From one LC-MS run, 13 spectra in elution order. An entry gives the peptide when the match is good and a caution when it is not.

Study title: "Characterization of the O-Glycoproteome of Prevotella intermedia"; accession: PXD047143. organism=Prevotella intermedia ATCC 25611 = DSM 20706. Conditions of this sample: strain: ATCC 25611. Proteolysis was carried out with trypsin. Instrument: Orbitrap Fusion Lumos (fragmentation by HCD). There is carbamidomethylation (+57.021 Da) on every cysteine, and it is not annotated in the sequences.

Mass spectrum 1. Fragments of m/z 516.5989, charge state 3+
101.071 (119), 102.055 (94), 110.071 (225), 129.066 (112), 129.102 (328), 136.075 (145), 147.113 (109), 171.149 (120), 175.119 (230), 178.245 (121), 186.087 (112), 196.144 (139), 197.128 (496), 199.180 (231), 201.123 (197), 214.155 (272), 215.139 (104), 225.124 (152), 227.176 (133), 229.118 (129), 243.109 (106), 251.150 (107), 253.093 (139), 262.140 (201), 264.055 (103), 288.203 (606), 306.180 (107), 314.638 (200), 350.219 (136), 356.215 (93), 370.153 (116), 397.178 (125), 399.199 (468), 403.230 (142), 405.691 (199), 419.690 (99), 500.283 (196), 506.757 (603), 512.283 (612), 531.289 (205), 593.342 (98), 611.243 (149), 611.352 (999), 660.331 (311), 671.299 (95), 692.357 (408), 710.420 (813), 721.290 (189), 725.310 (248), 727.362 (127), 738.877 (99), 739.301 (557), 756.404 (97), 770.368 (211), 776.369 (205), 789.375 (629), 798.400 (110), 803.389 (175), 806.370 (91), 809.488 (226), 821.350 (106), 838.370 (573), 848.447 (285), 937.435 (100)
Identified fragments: 147.11 y1 +K; 262.14 y2 +D; 399.20 y3 +H; 512.28 y4 +L; 611.35 y5 +V; 306.18 y5++; 710.42 y6 +V; 809.49 y7 +V; 738.88 y13++; 129.07 b2 +AG; 611.24 b6; 739.30 b7 +Q; 370.15 b7++; 838.37 b8 +V; 419.69 b8++; 937.44 b9 +V; 129.10 y1-H2O; 593.34 y5-H2O; 721.29 b7-H2O; 821.35 b8-NH3; 101.07 a2; 251.15 int(LH); 253.09 int(N(+0.98)H); 350.22 int(VLH); 102.06 immonium E; 110.07 immonium H
Candidates:
1) AGN(+0.98)HETQVVVLHDK: 0.80
2) another sequence or form: 0.20

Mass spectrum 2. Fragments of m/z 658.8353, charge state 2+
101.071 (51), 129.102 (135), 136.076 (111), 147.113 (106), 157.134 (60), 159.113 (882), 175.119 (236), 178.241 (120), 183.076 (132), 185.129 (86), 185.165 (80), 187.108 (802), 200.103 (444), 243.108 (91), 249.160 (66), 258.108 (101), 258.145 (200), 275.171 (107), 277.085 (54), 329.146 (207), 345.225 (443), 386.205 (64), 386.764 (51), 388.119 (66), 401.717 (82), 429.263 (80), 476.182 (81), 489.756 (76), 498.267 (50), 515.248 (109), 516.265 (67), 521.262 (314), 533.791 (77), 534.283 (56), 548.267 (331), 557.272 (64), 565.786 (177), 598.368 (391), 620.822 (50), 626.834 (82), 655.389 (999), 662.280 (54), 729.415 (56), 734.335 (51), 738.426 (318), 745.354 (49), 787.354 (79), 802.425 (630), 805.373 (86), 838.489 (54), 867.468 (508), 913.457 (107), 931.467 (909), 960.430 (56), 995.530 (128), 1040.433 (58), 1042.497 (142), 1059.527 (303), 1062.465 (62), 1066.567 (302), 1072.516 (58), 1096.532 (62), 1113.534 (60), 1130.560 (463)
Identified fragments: 175.12 y1 +R; 345.23 y3 +GL; 598.37 y5 +PK(+27.99); 655.39 y6 +G; 802.43 y7 +M(+15.99); 401.72 y7++; 931.47 y8 +E; 1059.53 y9 +Q; 1130.56 y10 +A; 565.79 y10++; 187.11 b2 +SV; 258.15 b3 +A; 386.21 b4 +Q; 515.25 b5 +E; 662.28 b6 +M(+15.99); 738.43 y7-CH4SO; 867.47 y8-CH4SO; 913.46 y8-H2O; 995.53 y9-CH4SO; 1042.50 y9-NH3; 521.26 y9-H2O++; 1066.57 y10-CH4SO; 1113.53 y10-NH3; 557.27 y10-NH3++; 159.11 a2; 626.83 p-CH4SO++; 200.10 int(AQ); 258.11 int(QE); 277.09 int(EM(+15.99)); 329.15 int(AQE); 476.18 int(AQEM(+15.99)); 101.07 immonium Q
Candidates:
1) SVAQEM(+15.99)GPK(+27.99)GLR: 0.90

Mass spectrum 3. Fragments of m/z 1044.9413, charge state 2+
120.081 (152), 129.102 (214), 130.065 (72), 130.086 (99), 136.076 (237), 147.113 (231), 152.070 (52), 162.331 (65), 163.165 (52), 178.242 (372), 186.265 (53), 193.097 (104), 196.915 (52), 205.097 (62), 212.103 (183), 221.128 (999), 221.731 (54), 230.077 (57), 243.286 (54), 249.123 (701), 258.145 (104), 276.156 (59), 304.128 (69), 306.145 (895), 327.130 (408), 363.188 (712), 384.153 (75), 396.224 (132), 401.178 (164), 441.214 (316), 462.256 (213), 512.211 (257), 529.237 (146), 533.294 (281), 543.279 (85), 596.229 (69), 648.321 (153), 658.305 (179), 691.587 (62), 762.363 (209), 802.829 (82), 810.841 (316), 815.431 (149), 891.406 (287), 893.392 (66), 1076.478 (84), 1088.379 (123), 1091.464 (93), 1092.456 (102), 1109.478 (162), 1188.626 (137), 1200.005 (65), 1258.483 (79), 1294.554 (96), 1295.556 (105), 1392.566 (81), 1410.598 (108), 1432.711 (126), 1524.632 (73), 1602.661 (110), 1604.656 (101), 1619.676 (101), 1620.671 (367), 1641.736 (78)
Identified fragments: 147.11 y1 +K; 276.16 y2 +E; 363.19 y3 +S; 462.26 y4 +V; 533.29 y5 +A; 648.32 y6 +D; 762.36 y7 +N; 891.41 y8 +E; 1109.48 y9 +W(+31.99); 1294.55 y11 +GQ; 1620.67 y14 +PND; 810.84 y14++; 249.12 b2 +TF; 306.15 b3 +G; 129.10 y1-H2O; 130.09 y1-NH3; 258.15 y2-H2O; 1091.46 y9-H2O; 1092.46 y9-NH3; 1392.57 y12-NH3; 1602.66 y14-H2O; 221.13 a2; 205.10 int(FG); 212.10 int(PN); 230.08 int(ND); 327.13 int(PND); 384.15 int(PNDG); 512.21 int(PNDGQ); 120.08 immonium F; 136.08 immonium Y; 1295.56 y11 isotope
Candidates:
1) TFGYPNDGQW(+31.99)ENDAVSEK: 0.90

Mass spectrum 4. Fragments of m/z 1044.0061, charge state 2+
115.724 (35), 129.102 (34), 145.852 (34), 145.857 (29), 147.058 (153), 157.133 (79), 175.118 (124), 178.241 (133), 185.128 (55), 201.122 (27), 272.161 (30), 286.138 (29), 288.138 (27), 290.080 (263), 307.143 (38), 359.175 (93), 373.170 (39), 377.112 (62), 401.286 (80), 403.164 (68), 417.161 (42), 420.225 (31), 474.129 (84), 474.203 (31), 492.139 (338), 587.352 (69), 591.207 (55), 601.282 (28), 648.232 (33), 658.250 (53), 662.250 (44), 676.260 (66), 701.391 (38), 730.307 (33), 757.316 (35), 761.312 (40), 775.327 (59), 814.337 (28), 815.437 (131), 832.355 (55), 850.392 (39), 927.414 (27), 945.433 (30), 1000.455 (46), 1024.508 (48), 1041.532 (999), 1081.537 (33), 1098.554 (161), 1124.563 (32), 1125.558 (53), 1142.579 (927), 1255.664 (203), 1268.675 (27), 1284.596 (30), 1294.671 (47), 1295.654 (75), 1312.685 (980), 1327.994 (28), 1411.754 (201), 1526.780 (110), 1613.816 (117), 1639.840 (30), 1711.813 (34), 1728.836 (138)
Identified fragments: 175.12 y1 +R; 401.29 y3 +LI; 587.35 y5 +GE; 701.39 y6 +N; 815.44 y7 +N; 1041.53 y9 +PE; 1142.58 y10 +T; 1255.66 y11 +I; 1312.69 y12 +G; 1411.75 y13 +V; 1526.78 y14 +D; 1613.82 y15 +S; 1728.84 y16 +D; 359.18 b3 +(+43.01)-AIM; 474.20 b4 +D; 676.26 b6 +SD; 775.33 b7 +V; 832.36 b8 +G; 945.43 b9 +I; 1024.51 y9-NH3; 1124.56 y10-H2O; 1125.56 y10-NH3; 1294.67 y12-H2O; 1295.65 y12-NH3; 1711.81 y16-NH3; 658.25 b6-H2O; 757.32 b7-H2O; 814.34 b8-H2O; 272.16 int(GIT); 417.16 int(DSDV)
Candidates:
1) (+43.01)-AIMDSDVGITPENNGELIR: 0.25
2) another sequence or form: 0.75

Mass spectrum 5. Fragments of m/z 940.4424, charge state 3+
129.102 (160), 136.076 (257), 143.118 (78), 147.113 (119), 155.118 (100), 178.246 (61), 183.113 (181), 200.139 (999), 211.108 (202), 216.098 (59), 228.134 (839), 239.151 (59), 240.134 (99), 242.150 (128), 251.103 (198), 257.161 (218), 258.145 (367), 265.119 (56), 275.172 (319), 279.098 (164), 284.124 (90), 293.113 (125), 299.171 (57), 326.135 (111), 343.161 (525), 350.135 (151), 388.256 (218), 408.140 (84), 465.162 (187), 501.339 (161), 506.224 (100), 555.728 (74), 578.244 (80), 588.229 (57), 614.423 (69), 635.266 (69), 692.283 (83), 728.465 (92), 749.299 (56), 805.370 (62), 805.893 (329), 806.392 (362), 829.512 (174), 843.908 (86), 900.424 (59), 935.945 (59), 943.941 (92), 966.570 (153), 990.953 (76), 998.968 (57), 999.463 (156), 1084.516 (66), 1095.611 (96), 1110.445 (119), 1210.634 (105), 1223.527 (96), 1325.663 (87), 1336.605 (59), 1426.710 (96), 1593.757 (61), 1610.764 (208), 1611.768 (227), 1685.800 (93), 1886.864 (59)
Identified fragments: 147.11 y1 +K; 275.17 y2 +Q; 388.26 y3 +I; 501.34 y4 +L; 614.42 y5 +L; 728.47 y6 +N; 829.51 y7 +T; 966.57 y8 +H; 1095.61 y9 +E; 1210.63 y10 +D; 1325.66 y11 +D; 1426.71 y12 +T; 1685.80 y14 +GW(+15.99); 900.42 y15++ +N; 1886.86 y16 +S; 943.94 y16++; 228.13 b2 +NL; 343.16 b3 +D; 506.22 b4 +Y; 635.27 b5 +E; 692.28 b6 +G; 805.37 b7 +I; 129.10 y1-H2O; 257.16 y2-H2O; 258.15 y2-NH3; 1610.76 y13-H2O; 1611.77 y13-NH3; 805.89 y13-H2O++; 806.39 y13-NH3++; 998.97 y17-H2O++; 999.46 y17-NH3++; 1084.52 y19-NH3++; 211.11 b2-NH3; 326.14 b3-NH3; 200.14 a2; 216.10 int(QS); 242.15 int(IQ); 251.10 int(DY-CO); 265.12 int(YE-CO); 279.10 int(DY); 293.11 int(YE); 299.17 int(GIQ); 350.14 int(YEG); 408.14 int(DYE); 465.16 int(DYEG); 136.08 immonium Y
Candidates:
1) NLDYEGIQSNGW(+15.99)TDDEHTNLLIQK: 0.75
2) another sequence or form: 0.25

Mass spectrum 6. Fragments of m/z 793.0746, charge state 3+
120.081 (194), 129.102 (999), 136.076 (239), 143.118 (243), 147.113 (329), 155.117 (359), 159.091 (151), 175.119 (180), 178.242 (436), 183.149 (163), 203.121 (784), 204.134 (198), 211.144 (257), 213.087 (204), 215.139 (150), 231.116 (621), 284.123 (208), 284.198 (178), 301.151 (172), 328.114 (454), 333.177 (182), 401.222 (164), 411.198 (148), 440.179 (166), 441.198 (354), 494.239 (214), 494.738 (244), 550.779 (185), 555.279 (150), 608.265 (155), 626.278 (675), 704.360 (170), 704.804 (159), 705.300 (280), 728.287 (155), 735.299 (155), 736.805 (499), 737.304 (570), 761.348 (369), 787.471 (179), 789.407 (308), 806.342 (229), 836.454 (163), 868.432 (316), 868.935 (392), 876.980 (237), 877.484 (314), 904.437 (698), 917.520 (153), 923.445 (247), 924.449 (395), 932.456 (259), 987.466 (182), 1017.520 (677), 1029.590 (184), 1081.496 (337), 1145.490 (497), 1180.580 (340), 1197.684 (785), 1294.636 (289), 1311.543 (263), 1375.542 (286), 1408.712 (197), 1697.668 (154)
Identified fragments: 147.11 y1 +K; 204.13 y2 +G; 333.18 y3 +E; 789.41 y7; 904.44 y8 +N(+0.98); 1017.52 y9 +I; 1180.58 y10 +Y; 1294.64 y11 +N; 704.36 y12++ +L; 868.43 y16++; 932.46 y17++ +Q; 231.12 b2 +VM; 401.22 b4 +LG; 129.10 y1-H2O; 923.45 y17-H2O++; 203.12 a2; 284.20 int(LGI); 136.08 immonium Y; 868.94 y16++ isotope
Candidates:
1) VMLGIQGGDVLNYIN(+0.98)AQKEEGK: 0.98

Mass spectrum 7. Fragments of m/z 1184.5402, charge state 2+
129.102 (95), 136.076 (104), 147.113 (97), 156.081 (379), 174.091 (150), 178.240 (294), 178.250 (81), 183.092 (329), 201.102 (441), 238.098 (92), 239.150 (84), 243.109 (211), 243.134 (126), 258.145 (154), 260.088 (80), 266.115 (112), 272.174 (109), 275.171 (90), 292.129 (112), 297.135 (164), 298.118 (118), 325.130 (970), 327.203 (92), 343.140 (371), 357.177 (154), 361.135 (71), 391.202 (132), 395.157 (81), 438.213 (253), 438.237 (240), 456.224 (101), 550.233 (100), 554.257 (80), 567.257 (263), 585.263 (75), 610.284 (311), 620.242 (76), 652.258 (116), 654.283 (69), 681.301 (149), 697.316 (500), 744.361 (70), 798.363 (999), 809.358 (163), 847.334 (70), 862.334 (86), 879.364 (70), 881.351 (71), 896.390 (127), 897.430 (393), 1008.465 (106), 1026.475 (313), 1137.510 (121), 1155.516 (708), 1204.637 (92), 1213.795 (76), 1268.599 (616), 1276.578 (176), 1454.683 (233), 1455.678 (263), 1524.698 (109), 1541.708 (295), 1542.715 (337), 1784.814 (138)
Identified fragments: 147.11 y1 +K; 275.17 y2 +Q; 438.24 y3 +Y; 610.28 y5 +GD; 697.32 y6 +S; 798.36 y7 +T; 897.43 y8 +V; 1026.48 y9 +E; 1155.52 y10 +E; 1268.60 y11 +I; 1454.68 y12 +W; 1541.71 y13 +S; 343.14 b2 +(+42.01)-WN; 456.22 b3 +L; 585.26 b4 +E; 129.10 y1-H2O; 258.15 y2-NH3; 1008.47 y9-H2O; 1137.51 y10-H2O; 1524.70 y13-NH3; 325.13 b2-H2O; 438.21 b3-H2O; 567.26 b4-H2O; 681.30 b5-H2O; 809.36 b6-H2O; 896.39 b7-H2O; 201.10 a1; 243.11 int(NQ); 243.13 int(LE); 260.09 int(SGD); 292.13 int(YQ); 357.18 int(NLE); 361.14 int(TSGD); 136.08 immonium Y; 1455.68 y12 isotope; 1542.72 y13 isotope
Candidates:
1) (+42.01)-WNLENQSWIEEVTSGDYQK: 0.90

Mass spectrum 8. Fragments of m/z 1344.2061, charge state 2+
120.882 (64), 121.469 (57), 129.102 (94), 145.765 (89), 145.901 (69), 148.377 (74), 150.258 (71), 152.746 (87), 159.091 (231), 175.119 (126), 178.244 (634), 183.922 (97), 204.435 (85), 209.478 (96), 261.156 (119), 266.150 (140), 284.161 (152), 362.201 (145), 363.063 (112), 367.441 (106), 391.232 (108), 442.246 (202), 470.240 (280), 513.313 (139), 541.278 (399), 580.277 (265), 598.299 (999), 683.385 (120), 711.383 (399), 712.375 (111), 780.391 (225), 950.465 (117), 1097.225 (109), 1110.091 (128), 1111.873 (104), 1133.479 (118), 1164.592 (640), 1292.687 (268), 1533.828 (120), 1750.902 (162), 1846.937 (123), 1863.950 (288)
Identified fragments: 261.16 y2 +NK; 362.20 y3 +T; 580.28 y5 +SM; 780.39 y7 +SL; 1164.59 y11; 1292.69 y12 +K; 1533.83 y14 +LQ; 1863.95 y17 +NSE; 284.16 b3 +(+26.02)-VSA; 470.24 b4 +W; 541.28 b5 +A; 598.30 b6 +G; 711.38 b7 +I; 129.10 y1-H2O; 1846.94 y17-NH3; 266.15 b3-H2O; 442.25 a4; 683.39 a7; 159.09 immonium W
Candidates:
1) (+26.02)-VSAWAGIINSELQKPTSVSLSMTNK: 0.90

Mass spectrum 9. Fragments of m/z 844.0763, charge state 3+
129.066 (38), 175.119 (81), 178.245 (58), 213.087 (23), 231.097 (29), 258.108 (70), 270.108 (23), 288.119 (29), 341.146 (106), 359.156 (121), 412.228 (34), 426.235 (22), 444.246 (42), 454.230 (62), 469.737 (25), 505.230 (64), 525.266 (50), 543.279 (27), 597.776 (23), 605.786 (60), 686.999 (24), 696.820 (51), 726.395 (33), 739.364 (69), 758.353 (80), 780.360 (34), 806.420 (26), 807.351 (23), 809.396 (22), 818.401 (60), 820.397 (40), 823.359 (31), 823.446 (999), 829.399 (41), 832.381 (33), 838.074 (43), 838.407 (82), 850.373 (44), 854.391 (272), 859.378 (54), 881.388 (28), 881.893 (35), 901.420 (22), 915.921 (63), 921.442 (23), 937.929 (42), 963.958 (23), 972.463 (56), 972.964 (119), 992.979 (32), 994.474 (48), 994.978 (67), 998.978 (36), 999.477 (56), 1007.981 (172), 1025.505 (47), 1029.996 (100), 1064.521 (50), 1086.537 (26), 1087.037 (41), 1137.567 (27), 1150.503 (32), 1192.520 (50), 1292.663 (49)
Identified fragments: 175.12 y1 +R; 726.40 y6; 823.45 y7 +P; 412.23 y7++; 469.74 y8++ +D; 1025.51 y9 +S; 1292.66 y12 +PGI; 881.39 y17++; 937.93 y18++ +I; 994.47 y19++ +L; 1030.00 y20++ +A; 1086.54 y21++ +I; 820.40 y24+++ +GET; 129.07 b2 +AG; 258.11 b3 +E; 359.16 b4 +T; 543.28 b6 +IA; 806.42 y7-NH3; 921.44 y8-NH3; 341.15 b4-H2O; 454.23 b5-H2O; 525.27 b6-H2O; 838.07 p-H2O+++; 838.41 p-NH3+++; 213.09 int(DP); 231.10 int(ET); 270.11 int(DPG); 288.12 int(GET); 881.89 y17++ isotope; 994.98 y19++ isotope; 1087.04 y21++ isotope
Candidates:
1) AGETIALISDAGTPGISDPGFYLAR and a calcium ion in place of two protons (+37.947 Da), position not fixed by the fragments: 0.90

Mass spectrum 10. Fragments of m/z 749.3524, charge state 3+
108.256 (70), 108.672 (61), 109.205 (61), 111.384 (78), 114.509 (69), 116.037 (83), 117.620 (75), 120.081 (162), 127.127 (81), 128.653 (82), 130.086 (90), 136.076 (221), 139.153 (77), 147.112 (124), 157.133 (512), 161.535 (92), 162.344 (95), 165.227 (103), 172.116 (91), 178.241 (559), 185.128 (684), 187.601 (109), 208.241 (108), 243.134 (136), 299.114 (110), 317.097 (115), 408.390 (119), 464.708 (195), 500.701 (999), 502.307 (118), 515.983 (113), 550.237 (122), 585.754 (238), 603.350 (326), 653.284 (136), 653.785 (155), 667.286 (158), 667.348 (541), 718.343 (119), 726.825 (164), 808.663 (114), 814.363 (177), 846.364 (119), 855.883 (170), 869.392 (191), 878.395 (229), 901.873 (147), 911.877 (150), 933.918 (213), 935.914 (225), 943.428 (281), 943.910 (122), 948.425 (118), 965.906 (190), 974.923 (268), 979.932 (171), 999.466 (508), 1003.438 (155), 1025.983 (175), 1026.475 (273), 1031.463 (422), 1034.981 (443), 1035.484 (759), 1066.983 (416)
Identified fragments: 147.11 y1 +K; 667.35 y5; 846.36 y13++; 974.92 y15++ +EQ; 1031.46 y16++ +L; 1066.98 y17++ +A; 185.13 b2 +IA; 130.09 y1-NH3; 603.35 y5-CH4SO; 965.91 y15-H2O++; 999.47 y16-CH4SO++; 1034.98 y17-CH4SO++; 157.13 a2; 120.08 immonium F; 136.08 immonium Y; 1035.48 y17-CH4SO++ isotope
Candidates:
1) IALEQYEDVAYFVPM(+15.99)YLK + a calcium ion in place of two protons (+37.947 Da) (site open): 0.40
2) another sequence or form: 0.60

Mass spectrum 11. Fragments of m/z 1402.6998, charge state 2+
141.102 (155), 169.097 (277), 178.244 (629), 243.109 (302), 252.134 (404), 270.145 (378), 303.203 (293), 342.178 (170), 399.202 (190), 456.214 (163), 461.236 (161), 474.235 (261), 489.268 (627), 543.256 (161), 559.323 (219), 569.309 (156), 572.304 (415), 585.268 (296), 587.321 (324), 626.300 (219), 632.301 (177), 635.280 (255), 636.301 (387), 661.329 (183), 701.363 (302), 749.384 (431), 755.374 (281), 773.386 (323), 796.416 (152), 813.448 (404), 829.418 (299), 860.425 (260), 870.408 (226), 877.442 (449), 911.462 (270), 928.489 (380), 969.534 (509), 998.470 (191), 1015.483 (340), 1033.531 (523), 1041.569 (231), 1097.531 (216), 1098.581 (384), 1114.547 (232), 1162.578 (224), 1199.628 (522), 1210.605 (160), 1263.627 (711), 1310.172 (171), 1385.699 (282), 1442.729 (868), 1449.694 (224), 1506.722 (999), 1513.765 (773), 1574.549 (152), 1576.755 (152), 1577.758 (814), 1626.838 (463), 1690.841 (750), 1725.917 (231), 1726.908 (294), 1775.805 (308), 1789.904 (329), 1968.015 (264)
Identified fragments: none made
Candidates: not identified

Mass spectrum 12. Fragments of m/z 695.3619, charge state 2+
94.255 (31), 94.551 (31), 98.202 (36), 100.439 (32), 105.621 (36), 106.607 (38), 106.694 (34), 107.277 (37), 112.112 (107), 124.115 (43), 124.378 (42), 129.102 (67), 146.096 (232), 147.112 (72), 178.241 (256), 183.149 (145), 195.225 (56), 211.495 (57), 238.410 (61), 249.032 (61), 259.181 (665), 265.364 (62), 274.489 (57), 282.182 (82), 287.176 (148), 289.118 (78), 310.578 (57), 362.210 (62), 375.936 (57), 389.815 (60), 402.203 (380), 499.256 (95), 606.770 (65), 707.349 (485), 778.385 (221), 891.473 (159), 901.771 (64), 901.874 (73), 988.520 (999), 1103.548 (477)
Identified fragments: 707.35 y6; 778.39 y7 +A; 891.47 y8 +L; 988.52 y9 +P; 1103.55 y10 +D; 287.18 b2 +(+26.02)-IF; 402.20 b3 +D; 499.26 b4 +P; 112.11 a1; 259.18 a2; 282.18 int(PLA)
Candidates:
1) (+26.02)-IFDPLAPYSGQR: 0.40
2) another sequence or form: 0.60

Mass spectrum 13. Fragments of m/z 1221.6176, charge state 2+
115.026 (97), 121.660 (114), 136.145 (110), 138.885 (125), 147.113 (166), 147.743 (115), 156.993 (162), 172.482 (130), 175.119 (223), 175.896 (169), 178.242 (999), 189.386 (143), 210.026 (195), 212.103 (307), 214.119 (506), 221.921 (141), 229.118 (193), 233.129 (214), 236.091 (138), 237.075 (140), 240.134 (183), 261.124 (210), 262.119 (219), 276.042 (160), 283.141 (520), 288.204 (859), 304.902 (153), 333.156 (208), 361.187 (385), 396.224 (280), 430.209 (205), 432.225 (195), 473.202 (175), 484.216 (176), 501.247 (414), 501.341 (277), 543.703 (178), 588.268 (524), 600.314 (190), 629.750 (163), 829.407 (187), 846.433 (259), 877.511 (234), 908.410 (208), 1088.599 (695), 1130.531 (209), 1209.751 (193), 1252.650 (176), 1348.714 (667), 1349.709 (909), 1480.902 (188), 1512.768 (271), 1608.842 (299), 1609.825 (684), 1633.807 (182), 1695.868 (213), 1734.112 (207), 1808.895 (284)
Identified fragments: 147.11 y1 +K; 501.34 y4 +LQL; 1088.60 y9; 1348.71 y11 +PY; 1608.84 y13 +PY; 1695.87 y14 +S; 214.12 b2 +VN; 361.19 b3 +F; 432.23 b4 +A; 501.25 b5-H2O; 600.31 b6-H2O; 333.16 int(NFA); 473.20 int(PYPD); 588.27 int(PDFLD); 1349.71 y11 isotope
Candidates:
1) VNFASVQ(+0.98)SPYPYPDFLDLQLK: 0.55
2) VNFASVQSPYPYPDFLDLQLK at M+1: 0.15
3) another sequence or form: 0.30